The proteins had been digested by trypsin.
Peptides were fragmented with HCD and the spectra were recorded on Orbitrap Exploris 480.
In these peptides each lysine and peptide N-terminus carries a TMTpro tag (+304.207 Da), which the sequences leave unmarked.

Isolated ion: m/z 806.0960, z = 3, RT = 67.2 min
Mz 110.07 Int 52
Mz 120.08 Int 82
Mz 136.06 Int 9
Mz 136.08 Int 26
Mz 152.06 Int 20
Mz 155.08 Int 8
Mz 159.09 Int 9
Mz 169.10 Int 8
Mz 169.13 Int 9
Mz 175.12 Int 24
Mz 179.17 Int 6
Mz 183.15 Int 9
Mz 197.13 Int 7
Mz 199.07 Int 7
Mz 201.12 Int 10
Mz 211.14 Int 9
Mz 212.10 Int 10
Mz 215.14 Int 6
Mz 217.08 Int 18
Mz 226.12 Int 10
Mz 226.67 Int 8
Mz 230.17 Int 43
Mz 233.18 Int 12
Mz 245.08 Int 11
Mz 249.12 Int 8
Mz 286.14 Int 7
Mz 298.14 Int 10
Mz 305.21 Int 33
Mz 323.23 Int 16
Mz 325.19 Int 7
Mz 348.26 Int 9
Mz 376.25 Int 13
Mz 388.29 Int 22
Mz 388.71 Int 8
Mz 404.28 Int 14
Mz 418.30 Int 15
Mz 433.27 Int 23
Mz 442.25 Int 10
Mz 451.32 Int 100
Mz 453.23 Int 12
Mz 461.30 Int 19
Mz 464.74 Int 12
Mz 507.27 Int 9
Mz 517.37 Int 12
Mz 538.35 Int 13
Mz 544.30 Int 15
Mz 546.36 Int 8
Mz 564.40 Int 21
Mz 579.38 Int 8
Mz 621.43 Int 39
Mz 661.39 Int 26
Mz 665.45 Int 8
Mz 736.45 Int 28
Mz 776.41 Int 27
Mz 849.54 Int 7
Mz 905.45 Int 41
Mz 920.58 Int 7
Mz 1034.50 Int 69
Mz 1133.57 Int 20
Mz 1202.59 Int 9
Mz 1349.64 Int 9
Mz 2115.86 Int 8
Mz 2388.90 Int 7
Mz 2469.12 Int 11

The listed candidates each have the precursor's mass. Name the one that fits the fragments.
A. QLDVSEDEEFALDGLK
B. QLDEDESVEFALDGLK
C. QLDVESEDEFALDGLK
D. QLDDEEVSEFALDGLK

Answer D: QLDDEEVSEFALDGLK. b and y ions matched to peaks: 10 for A, 12 for B, 10 for C and 14 for D.

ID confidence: confident
What each peak is: 451.32 [y1+]; 120.08 [immonium F]; 1034.50 [b6+]; 905.45 [b5+]; 621.43 [y3+]; 305.21 [whole tag]; 736.45 [y4+]; 776.41 [b4+]; 661.39 [b3+]; 433.27 [b1+]; 564.40 [y2+]; 1133.57 [b7+]; 217.08 [int(SE)]; 245.08 [int(DE)]; 1202.59 [b8-H2O+]; 1349.64 [b9+]; 546.36 [b2+]; 199.07 [int(SE-H2O)]; 849.54 [y5+]; 920.58 [y6+]; 286.14 [int(LDG)]